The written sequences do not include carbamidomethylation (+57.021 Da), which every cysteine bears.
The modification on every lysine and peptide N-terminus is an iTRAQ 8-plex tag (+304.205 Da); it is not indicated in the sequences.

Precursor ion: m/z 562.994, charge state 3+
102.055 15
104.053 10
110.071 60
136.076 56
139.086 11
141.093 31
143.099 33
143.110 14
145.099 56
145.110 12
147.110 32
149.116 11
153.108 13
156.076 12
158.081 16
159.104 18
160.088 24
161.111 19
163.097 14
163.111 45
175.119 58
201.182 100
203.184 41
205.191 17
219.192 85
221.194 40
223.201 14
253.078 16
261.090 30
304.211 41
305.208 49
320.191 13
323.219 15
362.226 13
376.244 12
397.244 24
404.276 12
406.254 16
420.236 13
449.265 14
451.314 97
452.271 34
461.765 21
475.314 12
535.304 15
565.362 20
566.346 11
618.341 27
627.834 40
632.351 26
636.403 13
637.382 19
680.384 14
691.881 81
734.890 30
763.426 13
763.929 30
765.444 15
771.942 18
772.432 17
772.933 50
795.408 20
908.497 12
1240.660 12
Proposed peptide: FLAEEADRK
Confidence: 90%
Lower-ranked matches: nothing close
Modified residues: only the fixed ones; Chemical formula: C61[13C]14H123N19[15N]2O22; Calculated mass: 1685.9562 Da; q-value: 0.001; Neutral mass: 1685.960 Da
Peak identities: 451.314: y1, 304.211: y2++, 618.341: y8++, 397.244: y4++, 461.765: y5++, 565.362: b2, 102.055: immonium E, 765.444: b4, 636.403: b3

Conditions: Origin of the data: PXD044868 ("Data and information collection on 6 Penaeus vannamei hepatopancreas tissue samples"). The sample was taken from Penaeus vannamei. Experimental condition: material: hepatopancreas; treatment: white spot syndrome virus infection; time: 12 h post infection. Protease: trypsin. Mass spectrometer used: Q Exactive HF.